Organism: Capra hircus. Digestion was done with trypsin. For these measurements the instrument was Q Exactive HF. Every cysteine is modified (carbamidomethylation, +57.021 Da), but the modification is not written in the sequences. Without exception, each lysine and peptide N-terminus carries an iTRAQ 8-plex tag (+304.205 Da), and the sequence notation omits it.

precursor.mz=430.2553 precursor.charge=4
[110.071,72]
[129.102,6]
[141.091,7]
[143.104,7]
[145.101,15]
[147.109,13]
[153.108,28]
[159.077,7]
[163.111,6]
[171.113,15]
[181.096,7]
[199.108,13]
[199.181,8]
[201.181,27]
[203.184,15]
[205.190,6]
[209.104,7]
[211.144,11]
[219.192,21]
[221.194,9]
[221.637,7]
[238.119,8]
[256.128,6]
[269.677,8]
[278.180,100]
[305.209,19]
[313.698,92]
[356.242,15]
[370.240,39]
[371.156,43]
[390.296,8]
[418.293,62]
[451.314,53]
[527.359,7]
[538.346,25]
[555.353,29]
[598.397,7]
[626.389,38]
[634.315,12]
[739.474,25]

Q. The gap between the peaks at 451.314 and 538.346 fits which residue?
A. It works out to 87.032, which fits serine (S) (residue mass 87.032).

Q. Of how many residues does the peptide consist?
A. 11 residues in total.

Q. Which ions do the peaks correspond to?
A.
451.31 → y1 +K
538.35 → y2 +S
269.68 → y2 2+
418.29 → b1 +I
555.35 → b2 +H
278.18 → b2 2+
626.39 → b3 +A
313.70 → b3 2+
739.47 → b4 +L
370.24 → b4 2+
390.30 → a1
527.36 → a2
598.40 → a3
159.08 → internal-TG
171.11 → internal-PT-CO
181.10 → internal-PT-H2O
199.11 → internal-PT
209.10 → internal-HA
211.14 → internal-LP
238.12 → internal-PTG-H2O
256.13 → internal-PTG
371.16 → internal-PTGD
110.07 → Imm-H
305.21 → whole tag

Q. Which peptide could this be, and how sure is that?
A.
1. IHALPTGDASK 0.99

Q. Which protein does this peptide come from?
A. Filamin C (FLNC, A0A452FH25), residues 1629 to 1639; the same sequence is also encoded elsewhere (other genes: 1).